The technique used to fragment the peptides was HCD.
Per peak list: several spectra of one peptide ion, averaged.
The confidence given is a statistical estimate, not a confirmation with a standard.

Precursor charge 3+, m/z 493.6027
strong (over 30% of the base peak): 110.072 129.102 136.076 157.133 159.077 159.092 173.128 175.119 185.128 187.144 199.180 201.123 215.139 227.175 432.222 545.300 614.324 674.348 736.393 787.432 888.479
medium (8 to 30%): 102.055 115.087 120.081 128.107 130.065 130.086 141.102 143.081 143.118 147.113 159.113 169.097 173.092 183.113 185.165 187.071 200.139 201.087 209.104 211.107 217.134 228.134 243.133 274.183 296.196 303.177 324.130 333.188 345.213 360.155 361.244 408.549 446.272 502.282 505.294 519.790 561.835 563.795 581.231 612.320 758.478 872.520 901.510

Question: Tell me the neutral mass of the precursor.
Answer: In daltons, 1477.786, from (m/z − 1.00728) × 3.

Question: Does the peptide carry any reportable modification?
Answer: No, none to report.

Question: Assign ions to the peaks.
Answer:
- 175.119: y1
- 502.282: y4
- 736.393: y6
- 563.795: y9++
- 612.320: y10++
- 408.549: y10+++
- 185.128: b2
- 243.133: y4-NH3++
- 157.133: a2
- 360.155: int PFD
- 110.072: Imm-H
- 120.081: Imm-F

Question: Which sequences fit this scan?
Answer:
* AIAPFDKPHPVMR, 99%